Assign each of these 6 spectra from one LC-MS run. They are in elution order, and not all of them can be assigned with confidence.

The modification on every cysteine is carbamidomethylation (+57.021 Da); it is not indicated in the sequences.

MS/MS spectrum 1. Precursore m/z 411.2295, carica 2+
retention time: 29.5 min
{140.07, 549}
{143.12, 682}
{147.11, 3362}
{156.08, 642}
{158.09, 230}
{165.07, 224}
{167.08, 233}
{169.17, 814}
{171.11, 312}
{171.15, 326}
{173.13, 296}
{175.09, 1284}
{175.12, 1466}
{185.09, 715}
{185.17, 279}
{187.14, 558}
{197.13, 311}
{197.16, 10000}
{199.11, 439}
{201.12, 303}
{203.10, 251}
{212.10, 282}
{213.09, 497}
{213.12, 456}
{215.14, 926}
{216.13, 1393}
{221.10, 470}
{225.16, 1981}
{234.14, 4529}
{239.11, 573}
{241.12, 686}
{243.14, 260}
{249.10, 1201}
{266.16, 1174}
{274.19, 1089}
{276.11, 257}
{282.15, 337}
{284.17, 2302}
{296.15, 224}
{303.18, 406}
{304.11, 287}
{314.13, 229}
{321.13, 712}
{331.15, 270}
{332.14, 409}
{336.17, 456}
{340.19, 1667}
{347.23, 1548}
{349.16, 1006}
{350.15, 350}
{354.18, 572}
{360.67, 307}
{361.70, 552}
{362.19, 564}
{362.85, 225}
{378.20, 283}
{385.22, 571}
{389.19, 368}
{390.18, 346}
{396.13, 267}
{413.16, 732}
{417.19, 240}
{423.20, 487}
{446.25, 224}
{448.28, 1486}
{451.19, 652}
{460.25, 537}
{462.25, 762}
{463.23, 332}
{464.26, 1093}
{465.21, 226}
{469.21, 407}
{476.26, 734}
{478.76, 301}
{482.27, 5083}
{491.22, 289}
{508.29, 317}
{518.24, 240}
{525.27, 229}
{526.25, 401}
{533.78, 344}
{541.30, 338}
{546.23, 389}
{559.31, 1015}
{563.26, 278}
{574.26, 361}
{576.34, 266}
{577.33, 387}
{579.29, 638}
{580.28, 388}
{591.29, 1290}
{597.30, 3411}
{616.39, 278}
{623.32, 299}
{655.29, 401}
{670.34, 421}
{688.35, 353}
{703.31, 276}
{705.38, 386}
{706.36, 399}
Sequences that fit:
1. [+26.0157]-VVDPTHK, fair, 75%
2. something else, speculative, 25%
Precursor neutral mass: 820.444 Da
Explained peaks:
197.16  a2
482.27  y4
597.30  y5
147.11  y1
284.17  y2
225.16  b2
340.19  b3
266.16  y2-H2O
464.26  y4-H2O
451.19  internal DPTH
579.29  y5-H2O
385.22  y3
336.17  internal PTH

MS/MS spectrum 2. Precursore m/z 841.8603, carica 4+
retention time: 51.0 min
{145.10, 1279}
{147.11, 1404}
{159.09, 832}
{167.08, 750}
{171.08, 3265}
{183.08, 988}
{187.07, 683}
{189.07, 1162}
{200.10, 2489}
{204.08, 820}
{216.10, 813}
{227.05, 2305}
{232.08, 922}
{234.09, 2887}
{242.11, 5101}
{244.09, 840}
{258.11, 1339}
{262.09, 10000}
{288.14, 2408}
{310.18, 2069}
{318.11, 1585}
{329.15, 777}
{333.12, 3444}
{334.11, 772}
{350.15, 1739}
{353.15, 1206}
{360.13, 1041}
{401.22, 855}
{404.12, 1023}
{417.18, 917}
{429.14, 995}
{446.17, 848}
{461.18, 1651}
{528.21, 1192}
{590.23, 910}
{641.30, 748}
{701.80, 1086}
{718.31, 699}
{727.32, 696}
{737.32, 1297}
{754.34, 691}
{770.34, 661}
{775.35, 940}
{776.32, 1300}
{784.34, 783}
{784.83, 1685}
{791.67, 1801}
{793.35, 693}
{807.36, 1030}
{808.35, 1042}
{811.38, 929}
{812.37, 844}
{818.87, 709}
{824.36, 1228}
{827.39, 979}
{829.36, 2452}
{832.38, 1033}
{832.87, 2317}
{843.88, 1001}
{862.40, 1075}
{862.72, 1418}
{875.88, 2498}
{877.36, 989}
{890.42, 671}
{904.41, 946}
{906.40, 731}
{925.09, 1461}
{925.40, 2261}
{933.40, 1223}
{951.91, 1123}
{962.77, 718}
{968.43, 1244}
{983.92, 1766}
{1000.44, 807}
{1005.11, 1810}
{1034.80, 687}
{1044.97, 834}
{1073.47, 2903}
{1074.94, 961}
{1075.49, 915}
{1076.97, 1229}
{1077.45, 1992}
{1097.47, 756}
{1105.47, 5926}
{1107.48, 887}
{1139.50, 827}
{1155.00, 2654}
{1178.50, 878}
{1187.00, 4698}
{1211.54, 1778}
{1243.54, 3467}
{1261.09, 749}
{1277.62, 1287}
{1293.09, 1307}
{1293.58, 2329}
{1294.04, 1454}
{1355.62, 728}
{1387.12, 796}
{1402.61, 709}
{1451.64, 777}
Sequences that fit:
1. TCAQEGMVLYGWTDHSACRPACPAGM[+15.9949]EYK selected as M+2, good, 95%
Monoisotopic mass: 3361.4083 Da; Matched intensity: 53%; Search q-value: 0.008; Precursor neutral mass: 3363.412 Da (M+2 peak); Order not shown by the fragments: T1-C2, G6-M7, S16-R19, P20-C22, P23-E27
Explained peaks:
262.09  b2
1105.47  y19²⁺
1187.00  y20²⁺
1243.54  y21²⁺
333.12  b3
1073.47  y19-CH4SO²⁺
234.09  a2
1155.00  y20-CH4SO²⁺
875.88  y15²⁺
829.36  y21³⁺
288.14  internal GMV
1293.58  y22²⁺+i
310.18  y2
791.67  y20³⁺
1211.54  y21-CH4SO²⁺
983.92  y17²⁺
461.18  b4
318.11  internal EGM
925.09  y24³⁺
147.11  y1
1293.09  y22²⁺
737.32  y19³⁺
1076.97  y18²⁺
933.40  y16²⁺
951.91  y17-CH4SO²⁺
862.40  y22³⁺
807.36  y14²⁺
843.88  y15-CH4SO²⁺
877.36  b8
811.38  y7
590.23  b5
1178.50  y20-NH3²⁺
401.22  internal GMVL
446.17  internal QEGM
1044.97  y18-CH4SO²⁺
159.09  immonium W
1139.50  y10
1387.12  y24²⁺
1451.64  y25²⁺
329.15  internal AQE
718.31  y18³⁺
793.35  y7-H2O

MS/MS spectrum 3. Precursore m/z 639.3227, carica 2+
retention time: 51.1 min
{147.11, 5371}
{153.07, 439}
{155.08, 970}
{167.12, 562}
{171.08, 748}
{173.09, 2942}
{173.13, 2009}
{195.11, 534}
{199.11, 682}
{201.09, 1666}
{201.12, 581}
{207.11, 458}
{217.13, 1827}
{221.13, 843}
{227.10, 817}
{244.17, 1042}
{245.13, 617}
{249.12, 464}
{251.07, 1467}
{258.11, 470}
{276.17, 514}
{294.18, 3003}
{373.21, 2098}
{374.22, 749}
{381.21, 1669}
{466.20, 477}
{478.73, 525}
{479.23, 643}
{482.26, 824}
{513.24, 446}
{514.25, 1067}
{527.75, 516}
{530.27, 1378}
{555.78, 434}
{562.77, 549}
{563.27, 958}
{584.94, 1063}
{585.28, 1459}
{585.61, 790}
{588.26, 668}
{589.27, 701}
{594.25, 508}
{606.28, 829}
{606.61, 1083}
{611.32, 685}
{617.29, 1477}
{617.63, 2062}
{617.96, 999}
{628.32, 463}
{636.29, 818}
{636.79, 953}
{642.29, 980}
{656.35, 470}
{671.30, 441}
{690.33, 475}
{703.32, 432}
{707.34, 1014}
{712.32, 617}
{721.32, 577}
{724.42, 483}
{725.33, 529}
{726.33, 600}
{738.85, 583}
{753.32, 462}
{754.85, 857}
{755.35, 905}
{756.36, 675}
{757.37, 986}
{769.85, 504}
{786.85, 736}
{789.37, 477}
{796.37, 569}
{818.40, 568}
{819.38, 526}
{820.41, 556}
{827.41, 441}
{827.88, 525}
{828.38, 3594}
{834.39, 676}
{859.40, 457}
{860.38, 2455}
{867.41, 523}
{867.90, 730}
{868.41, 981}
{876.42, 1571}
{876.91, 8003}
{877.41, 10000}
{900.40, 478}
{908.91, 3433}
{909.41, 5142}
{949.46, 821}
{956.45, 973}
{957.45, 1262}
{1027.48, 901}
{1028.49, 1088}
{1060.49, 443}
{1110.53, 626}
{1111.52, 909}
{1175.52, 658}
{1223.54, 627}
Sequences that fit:
1. SLQELLQM[+15.9949]DGK, fair, 80%
2. something else, speculative, 20%
Precursor neutral mass: 1276.631 Da
Explained peaks:
147.11  y1
173.13  a2
707.34  y6
949.46  y8
201.12  b2
820.41  y7
594.25  y5
466.20  y4
1060.49  y9-NH3

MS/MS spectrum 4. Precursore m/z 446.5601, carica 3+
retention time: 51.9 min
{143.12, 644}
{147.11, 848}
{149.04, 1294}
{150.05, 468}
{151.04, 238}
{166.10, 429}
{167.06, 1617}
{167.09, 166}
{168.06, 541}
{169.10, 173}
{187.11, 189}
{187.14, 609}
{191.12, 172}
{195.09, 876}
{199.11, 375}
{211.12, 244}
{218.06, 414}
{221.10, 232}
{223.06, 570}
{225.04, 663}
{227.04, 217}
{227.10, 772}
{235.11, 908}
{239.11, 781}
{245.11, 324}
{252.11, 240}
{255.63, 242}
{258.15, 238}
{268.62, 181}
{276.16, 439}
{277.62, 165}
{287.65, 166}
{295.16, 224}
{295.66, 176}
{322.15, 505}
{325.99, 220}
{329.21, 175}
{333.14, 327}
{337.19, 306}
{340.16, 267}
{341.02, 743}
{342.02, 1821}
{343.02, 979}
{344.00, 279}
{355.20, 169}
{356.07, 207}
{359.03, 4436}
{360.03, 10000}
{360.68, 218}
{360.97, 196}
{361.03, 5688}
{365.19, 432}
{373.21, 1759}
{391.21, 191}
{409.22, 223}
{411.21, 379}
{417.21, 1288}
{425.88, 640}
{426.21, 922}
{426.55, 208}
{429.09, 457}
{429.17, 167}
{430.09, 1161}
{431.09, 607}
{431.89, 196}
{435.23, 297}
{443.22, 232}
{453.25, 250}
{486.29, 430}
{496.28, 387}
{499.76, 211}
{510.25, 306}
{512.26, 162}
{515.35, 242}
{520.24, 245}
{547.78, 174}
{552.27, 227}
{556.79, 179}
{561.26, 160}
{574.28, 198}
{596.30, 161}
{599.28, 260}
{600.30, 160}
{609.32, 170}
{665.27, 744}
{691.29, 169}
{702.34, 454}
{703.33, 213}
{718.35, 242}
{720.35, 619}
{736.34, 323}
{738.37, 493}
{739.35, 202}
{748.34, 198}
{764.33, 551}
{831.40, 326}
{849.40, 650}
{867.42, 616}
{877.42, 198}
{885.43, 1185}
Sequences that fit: not identified
Precursor neutral mass: 1336.658 Da

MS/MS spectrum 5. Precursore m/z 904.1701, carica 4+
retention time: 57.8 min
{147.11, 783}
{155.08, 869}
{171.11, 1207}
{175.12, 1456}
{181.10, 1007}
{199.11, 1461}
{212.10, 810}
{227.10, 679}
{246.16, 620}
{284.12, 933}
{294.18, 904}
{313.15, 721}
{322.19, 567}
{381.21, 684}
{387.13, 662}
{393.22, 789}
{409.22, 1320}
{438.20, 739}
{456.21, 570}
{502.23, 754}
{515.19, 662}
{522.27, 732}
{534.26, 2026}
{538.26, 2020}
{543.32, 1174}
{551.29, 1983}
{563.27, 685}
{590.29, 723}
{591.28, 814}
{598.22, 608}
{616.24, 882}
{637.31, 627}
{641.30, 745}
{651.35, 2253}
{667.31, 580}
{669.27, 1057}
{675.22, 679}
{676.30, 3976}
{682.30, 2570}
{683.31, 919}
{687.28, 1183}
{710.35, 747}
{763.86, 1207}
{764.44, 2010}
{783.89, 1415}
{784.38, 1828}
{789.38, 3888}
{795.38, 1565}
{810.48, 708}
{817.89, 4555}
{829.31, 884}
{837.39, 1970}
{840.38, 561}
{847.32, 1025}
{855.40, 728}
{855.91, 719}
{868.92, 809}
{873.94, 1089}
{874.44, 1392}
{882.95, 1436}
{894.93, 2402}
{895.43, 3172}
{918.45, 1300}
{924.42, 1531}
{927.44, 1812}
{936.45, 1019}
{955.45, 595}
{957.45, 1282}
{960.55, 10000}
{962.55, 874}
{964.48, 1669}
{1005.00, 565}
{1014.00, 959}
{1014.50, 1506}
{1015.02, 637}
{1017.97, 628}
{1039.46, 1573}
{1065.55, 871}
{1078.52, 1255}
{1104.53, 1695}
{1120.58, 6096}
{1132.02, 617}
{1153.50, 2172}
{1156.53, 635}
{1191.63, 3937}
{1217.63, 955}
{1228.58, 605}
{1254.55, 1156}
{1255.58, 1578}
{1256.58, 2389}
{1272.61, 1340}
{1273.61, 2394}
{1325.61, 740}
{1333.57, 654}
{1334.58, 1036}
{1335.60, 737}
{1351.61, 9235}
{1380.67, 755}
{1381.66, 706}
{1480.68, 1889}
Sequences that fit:
1. KLCM[+31.9898]AALSHQPQEFPTYVEPTNDEICEAFR, fair, 75%
2. something else, speculative, 25%
Precursor neutral mass: 3612.651 Da
Explained peaks:
1351.61  y11
676.30  y11²⁺
682.30  y5
1153.50  y9
837.39  b14²⁺
1480.68  y25-H2O²⁺
927.44  b16-H2O²⁺
1039.46  y8
795.38  y6
924.42  y7
175.12  y1
409.22  internal ALSH
763.86  b13²⁺
1254.55  y10
1334.58  y11-NH3
936.45  b16²⁺
393.22  y3
502.23  internal PQEF
522.27  y4
313.15  internal PTN
1333.57  y11-H2O
1017.97  b17²⁺
1132.02  b19²⁺
322.19  y2

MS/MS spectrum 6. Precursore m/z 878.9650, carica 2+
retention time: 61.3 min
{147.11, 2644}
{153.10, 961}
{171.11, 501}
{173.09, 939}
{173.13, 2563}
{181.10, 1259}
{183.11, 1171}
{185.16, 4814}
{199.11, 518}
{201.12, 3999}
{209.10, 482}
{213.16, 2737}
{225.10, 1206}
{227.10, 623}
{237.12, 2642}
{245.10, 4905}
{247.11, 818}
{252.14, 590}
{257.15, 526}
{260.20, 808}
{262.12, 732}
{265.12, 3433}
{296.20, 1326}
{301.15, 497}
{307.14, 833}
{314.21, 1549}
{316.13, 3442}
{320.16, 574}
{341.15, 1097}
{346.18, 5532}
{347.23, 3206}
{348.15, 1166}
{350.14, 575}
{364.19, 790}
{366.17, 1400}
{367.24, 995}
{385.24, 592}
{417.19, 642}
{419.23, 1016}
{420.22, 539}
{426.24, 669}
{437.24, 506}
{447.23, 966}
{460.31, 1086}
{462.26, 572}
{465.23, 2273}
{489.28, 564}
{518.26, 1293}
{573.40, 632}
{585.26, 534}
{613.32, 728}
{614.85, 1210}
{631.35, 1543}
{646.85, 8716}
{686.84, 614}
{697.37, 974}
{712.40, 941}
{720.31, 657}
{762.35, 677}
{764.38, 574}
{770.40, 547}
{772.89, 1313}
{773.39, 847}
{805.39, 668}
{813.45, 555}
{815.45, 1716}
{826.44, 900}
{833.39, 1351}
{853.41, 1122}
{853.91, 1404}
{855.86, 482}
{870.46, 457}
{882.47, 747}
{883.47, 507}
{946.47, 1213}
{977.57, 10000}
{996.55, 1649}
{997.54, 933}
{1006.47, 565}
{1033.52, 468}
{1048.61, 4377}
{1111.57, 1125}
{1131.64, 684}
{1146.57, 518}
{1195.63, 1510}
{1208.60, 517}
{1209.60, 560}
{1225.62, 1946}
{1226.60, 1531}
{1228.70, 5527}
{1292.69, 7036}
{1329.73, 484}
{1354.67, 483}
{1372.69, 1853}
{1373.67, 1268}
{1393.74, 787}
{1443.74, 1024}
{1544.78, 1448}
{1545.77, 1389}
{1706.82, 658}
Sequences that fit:
1. VTYTPM[+15.9949]APGSYLISIK, fair, 75%
2. something else, speculative, 25%
Precursor neutral mass: 1755.915 Da
Explained peaks:
977.57  y9
646.85  y12²⁺
1292.69  y12
346.18  b3-H2O
1228.70  y12-CH4SO
245.10  internal PM[+15.9949]
1048.61  y10
201.12  b2
316.13  internal PM[+15.9949]A
265.12  internal TY
347.23  y3
147.11  y1
237.12  internal TY-CO
173.13  a2
465.23  b4
314.21  internal LIS
631.35  internal PGSYLI
1195.63  y11
366.17  internal TYT
296.20  internal LIS-H2O
518.26  internal PGSYL
181.10  internal TP-H2O
614.85  y12-CH4SO²⁺
183.11  b2-H2O
348.15  internal TYT-H2O
460.31  y4
697.37  y13²⁺
447.23  b4-H2O
247.11  internal TY-H2O
260.20  y2
364.19  b3
1393.74  y13
1131.64  y11-CH4SO
762.35  b7-H2O
573.40  y5
489.28  y9²⁺
770.40  y14-NH3²⁺
199.11  internal TP
437.24  a4
171.11  internal TP-CO
1329.73  y13-CH4SO

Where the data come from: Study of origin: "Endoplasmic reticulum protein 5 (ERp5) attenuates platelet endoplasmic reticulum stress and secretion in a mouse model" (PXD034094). The sample was prepared from Mus musculus. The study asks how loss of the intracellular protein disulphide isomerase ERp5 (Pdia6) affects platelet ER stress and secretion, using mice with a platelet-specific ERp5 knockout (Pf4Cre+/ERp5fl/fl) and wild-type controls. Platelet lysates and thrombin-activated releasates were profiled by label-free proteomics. Recorded for this sample: genotype: wild type; material: platelet releasate; treatment: thrombin 0.5 U/ml; time: 5 min; sex: male. The peptides come from proteins digested with trypsin. The spectra come from Q Exactive HF, and fragmentation was by HCD.